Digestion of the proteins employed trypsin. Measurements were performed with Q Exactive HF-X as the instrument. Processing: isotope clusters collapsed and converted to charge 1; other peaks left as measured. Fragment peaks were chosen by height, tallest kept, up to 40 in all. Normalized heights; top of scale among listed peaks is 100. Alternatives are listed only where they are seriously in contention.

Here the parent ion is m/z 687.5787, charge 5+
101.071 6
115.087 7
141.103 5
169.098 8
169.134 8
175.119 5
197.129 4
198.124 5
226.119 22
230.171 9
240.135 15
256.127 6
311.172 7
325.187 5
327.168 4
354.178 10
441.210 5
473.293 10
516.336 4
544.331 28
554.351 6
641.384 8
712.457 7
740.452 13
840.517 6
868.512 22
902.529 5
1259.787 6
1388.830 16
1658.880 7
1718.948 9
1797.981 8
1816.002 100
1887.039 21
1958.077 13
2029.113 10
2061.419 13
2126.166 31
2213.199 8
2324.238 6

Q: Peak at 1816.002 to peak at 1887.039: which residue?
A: A gap of 71.037 fits alanine (A), residue mass 71.037.

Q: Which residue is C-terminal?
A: Arginine, R.

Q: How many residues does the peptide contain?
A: Peptide length = 27 residues.

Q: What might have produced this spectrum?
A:
- DK[+229.1629]APVQPQQSPAAAPGGTDEK[+229.1629]PSGK[+229.1629]ER - 0.98

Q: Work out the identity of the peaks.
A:
Imm-Q 101.071
int. AP-CO 141.103
int. AP 169.098
int. PV-CO 169.134
y1 175.119
int. PV 197.129
int. QP-CO 198.124
int. QP 226.119
cleaved tag 230.171
int. PAA 240.135
int. PAAA 311.172
int. PVQ 325.187
int. SPAA 327.168
int. QPQ 354.178
int. PQQS 441.210
b2 473.293
a3 516.336
b3 544.331
b4 641.384
a5 712.457
b5 740.452
a6 840.517
b6 868.512
y6 902.529
y7 1259.787
y8 1388.830
y12 1718.948
y13-H2O 1797.981
y13 1816.002
y14 1887.039
y15 1958.077
y16 2029.113
y17 2126.166
y18 2213.199
y19-NH3 2324.238

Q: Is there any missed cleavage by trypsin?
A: 2: after K2 and K25.

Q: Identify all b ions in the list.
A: b2, b3, b4, b5 and b6.